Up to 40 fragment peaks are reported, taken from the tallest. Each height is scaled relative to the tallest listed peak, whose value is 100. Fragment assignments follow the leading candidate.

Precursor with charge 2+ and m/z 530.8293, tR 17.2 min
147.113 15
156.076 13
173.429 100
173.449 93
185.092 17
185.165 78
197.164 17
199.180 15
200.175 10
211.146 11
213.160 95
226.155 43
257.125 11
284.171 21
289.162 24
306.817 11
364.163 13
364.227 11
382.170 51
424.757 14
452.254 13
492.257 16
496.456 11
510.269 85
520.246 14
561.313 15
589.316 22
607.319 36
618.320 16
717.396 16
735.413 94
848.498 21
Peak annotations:
mz,ion
213.160,b2+
735.413,y6+
510.269,y4+
185.165,a2+
226.155,internal-PK
284.171,y2+
848.498,y7+
717.396,y6-H2O+
492.257,y4-H2O+
147.113,y1+
424.757,y7++
364.163,internal-PEH
452.254,internal-PKPE
211.146,internal-LP
Putative IDs:
1. VLLPKPEHK - firm
Matched intensity: 52%
Bond coverage: 5 of 8
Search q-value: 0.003
Order not shown by the fragments: V1-L2, P4-K5, P6-E7

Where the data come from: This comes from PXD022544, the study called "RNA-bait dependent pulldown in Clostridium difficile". The biological source of the sample is Clostridioides difficile 630. Bait RNAs coupled to adaptor-biotin streptavidin Dynabeads M-270; lysate applied, washed, eluted with LDS sample buffer; LC-MS/MS on Orbitrap Fusion. The sample: strain: 630; material: cell lysate; extract: RNA-bait pull-down eluate (streptavidin beads). Digestion: trypsin. Mass spectrometer Orbitrap Fusion, fragmentation HCD.